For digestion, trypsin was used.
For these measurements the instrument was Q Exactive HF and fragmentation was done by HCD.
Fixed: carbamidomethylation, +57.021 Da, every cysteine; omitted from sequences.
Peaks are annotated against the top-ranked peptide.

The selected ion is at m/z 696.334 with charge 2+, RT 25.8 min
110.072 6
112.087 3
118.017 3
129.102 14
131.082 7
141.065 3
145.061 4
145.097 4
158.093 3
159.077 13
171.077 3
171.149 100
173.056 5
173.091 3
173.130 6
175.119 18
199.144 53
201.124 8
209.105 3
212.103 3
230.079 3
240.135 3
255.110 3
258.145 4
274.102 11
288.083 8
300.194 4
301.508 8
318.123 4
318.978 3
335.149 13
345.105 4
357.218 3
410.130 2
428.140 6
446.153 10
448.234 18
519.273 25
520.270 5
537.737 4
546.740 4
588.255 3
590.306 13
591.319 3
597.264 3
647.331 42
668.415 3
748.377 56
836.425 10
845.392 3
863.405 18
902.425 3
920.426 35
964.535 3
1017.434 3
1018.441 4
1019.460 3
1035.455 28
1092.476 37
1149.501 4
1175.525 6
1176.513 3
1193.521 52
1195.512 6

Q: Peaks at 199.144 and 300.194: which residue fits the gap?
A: With a residue mass of 101.048, threonine (T) matches the gap of 101.050.

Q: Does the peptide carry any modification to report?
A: No.

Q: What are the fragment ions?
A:
m/z 175.119: y1
m/z 335.149: y2
m/z 448.234: y3
m/z 519.273: y4
m/z 590.306: y5
m/z 647.331: y6
m/z 748.377: y7
m/z 863.405: y8
m/z 920.426: y9
m/z 1035.455: y10
m/z 1092.476: y11
m/z 546.740: y11++
m/z 1193.521: y12
m/z 597.264: y12++
m/z 199.144: b2
m/z 300.194: b3
m/z 357.218: b4
m/z 158.093: y1-NH3
m/z 318.123: y2-NH3
m/z 845.392: y8-H2O
m/z 902.425: y9-H2O
m/z 1017.434: y10-H2O
m/z 537.737: y11-H2O++
m/z 1175.525: y12-H2O
m/z 588.255: y12-H2O++
m/z 171.149: a2
m/z 131.082: internal TG-CO
m/z 141.065: internal TG-H2O
m/z 145.061: internal GD-CO
m/z 159.077: internal TG
m/z 173.056: internal GD
m/z 173.130: internal VT-CO
m/z 201.124: internal VT
m/z 230.079: internal GDG
m/z 240.135: internal VTG-H2O
m/z 258.145: internal VTG
m/z 274.102: internal TGD
m/z 288.083: internal DGD
m/z 345.105: internal GDGD
m/z 112.087: Imm-R-NH3

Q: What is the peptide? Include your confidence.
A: VVTGDGDTGAALCR
ID confidence: almost certain, 99%

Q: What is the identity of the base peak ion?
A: The peak at m/z 171.149 is a2: the first 2 residues (VV), charge 1+, minus CO.

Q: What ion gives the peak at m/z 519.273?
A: The signal at m/z 519.273 corresponds to y4, namely the last 4 residues (ALCR), charge 1+.

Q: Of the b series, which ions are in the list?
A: b2, b3 and b4.